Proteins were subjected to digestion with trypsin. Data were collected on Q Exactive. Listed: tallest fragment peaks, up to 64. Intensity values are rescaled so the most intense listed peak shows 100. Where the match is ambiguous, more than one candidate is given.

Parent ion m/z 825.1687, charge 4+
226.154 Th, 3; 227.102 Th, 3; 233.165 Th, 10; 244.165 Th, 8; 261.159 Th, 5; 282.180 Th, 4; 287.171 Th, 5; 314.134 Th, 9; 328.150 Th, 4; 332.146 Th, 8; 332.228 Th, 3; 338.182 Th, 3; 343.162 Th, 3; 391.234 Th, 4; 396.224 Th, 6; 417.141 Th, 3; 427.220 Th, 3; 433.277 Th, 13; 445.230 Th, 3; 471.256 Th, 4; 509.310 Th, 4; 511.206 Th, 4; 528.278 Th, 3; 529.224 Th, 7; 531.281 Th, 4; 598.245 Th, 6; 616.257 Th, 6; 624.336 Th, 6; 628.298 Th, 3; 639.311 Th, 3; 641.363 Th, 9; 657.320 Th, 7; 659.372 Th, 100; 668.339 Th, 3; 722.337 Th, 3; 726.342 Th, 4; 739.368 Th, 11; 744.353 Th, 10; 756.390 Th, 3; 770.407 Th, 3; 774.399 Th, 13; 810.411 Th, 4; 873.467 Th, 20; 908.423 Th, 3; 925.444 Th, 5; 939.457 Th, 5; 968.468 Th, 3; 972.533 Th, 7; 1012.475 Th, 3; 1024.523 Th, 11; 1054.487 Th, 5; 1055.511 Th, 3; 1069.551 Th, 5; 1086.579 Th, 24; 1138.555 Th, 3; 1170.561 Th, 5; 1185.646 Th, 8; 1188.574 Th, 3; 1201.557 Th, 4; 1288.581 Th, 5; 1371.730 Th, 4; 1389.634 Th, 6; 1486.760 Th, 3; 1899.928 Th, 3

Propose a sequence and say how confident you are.
TTEIKPSGTGESPLANIDDWVNVVDPETGKK (prob. 99%)

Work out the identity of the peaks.
226.154  KP internal
227.102  PE internal
282.180  PLA internal
287.171  TGK internal
314.134  b3-H2O
328.150  PET internal
332.146  b3
332.228  y3
343.162  NID internal
396.224  PLAN internal
417.141  DDW internal
427.220  b4-H2O
433.277  y4
445.230  b4
509.310  PLANI internal
529.224  PSGTGE internal
624.336  PLANID internal
641.363  y6-H2O
659.372  y6
756.390  y7-H2O
774.399  y7
873.467  y8
972.533  y9
1069.551  y10-NH3
1086.579  y10
1170.561  b12-H2O
1185.646  y11
1188.574  b12
1371.730  y12
1486.760  y13
1899.928  y17
Probably mixed in: IFTSFDEAANYFPK/2 at m/z 825.40, with y2 244.165, b2 261.159, y3 391.234, y5 668.339, y7 810.411, y8 939.457, y9 1054.487, y10 1201.557, y11 1288.581, y12 1389.634